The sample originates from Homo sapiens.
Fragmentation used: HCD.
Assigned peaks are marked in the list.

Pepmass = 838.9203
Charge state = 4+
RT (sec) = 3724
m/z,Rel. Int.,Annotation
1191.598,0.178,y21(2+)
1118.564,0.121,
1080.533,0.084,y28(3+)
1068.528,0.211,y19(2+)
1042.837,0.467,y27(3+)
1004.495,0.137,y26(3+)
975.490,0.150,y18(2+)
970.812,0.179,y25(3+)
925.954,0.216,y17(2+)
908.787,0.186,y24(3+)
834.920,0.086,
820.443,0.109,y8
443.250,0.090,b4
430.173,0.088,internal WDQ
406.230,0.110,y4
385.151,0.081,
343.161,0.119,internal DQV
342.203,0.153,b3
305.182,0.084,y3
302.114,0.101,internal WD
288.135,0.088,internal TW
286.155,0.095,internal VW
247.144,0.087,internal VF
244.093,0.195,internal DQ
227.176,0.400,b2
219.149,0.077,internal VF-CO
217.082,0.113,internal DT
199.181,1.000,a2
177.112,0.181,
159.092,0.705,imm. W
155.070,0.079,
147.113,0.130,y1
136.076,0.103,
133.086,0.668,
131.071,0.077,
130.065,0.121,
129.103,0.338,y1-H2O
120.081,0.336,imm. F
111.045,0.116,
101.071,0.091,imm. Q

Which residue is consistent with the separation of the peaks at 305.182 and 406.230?
Subtraction gives 101.048, which matches the residue mass of threonine (T) (101.048).

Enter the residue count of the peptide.
It contains 29 residues.

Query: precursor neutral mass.
3351.652 Da [(m/z − 1.00728) × 4].

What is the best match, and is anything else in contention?
* LLDTWDQVFVWVGKDSQEEEKTEALTSAK | 99%